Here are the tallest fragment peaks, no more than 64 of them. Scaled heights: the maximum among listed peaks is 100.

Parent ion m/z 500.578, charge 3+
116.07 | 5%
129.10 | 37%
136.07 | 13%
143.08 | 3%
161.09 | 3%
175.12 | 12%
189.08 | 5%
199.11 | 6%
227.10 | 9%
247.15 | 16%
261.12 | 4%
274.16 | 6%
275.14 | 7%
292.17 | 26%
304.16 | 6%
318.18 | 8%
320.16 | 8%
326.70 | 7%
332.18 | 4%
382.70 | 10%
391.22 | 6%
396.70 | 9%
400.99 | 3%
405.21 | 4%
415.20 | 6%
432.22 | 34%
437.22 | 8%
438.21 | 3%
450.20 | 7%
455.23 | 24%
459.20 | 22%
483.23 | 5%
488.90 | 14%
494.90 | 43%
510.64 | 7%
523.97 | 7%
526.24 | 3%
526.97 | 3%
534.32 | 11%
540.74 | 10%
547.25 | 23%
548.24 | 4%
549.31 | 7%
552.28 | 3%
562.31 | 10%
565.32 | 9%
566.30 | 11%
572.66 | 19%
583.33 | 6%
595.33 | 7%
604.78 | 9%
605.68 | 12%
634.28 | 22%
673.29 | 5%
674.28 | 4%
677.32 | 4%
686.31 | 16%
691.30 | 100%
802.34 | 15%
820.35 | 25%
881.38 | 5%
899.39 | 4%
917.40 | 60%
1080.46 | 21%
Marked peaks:
* 304.16 = y(2)
* 432.22 = y(3)
* 547.25 = y(4)
* 634.28 = y(5)
* 691.30 = y(6)
* 820.35 = y(7)
* 917.40 = y(8)
* 459.20 = y(8)++
* 1080.46 = y(9)
* 540.74 = y(9)++
* 604.78 = y(10)++
* 686.31 = y(11)++
* 292.17 = b(2)
* 583.33 = b(4)
* 405.21 = b(6)++
* 415.20 = y(3)-NH3
* 673.29 = y(6)-H2O
* 674.28 = y(6)-NH3
* 802.34 = y(7)-H2O
* 899.39 = y(8)-H2O
* 450.20 = y(8)-H2O++
* 274.16 = b(2)-H2O
* 275.14 = b(2)-NH3
* 565.32 = b(4)-H2O
* 566.30 = b(4)-NH3
* 332.18 = b(5)-NH3++
* 396.70 = b(6)-NH3++
* 526.24 = b(9)-NH3++
* 494.90 = prec-NH3+++
* 227.10 = internal PE
* 261.12 = internal YP
* 455.23 = internal YKY
* 552.28 = internal YKYP
Ranked matches:
  KYKYPEGSDQER (0.99)
Matched intensity: 67%; Cleavages seen: 10 of 11; Protein match: Protein-glutamine gamma-glutamyltransferase E (TGM3, Q08188); Position in protein: 439-450; Organism: Homo sapiens; Measured neutral mass: 1498.712 Da

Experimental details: Species sampled: Homo sapiens. MS2 fragmentation method: HCD.